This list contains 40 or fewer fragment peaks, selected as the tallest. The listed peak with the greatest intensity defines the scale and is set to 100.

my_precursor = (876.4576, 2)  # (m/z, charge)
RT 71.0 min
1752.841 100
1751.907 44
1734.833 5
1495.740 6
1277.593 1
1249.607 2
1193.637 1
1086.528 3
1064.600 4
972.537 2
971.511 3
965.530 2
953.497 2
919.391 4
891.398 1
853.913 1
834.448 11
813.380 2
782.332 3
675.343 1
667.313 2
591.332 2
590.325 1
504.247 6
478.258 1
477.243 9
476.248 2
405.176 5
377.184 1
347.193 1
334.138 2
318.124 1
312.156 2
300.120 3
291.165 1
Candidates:
1. TDTIQEVYDKVIAEK [90%]
Modified residues: none
Formula: C77H126N18O28
Theoretical neutral mass: 1750.8989 Da
Cleavages seen: 5 of 14
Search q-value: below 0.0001
Neutral mass: 1750.901 Da
Order taken from the database: T1-T3, I4-Q5, Y8-I12, A13-K15
Matched peaks: 347.193 = y3; 965.530 = y8; 1064.600 = y9; 1193.637 = y10; 318.124 = b3; 300.120 = b3-H2O; 1751.907 = precursor
Another precursor seems to contribute: AGEFVYDHPFLWGSK (2+, m/z 876.92): 291.165 = y3; 405.176 = b4; 477.243 = y4; 504.247 = b5; 590.325 = y5; 782.332 = b7; 834.448 = y7; 919.391 = b8; 971.511 = y8; 1249.607 = y10; 1495.740 = y12

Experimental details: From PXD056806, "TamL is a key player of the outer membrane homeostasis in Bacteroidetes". This one is from Flavobacterium johnsoniae. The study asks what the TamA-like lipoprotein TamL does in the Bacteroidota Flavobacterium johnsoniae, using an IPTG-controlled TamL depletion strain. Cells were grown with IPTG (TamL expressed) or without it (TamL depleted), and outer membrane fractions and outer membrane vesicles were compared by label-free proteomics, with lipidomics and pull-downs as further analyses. Conditions of this sample: medium: CYE medium. Proteolysis was carried out with trypsin. Spectra were acquired on timsTOF Pro.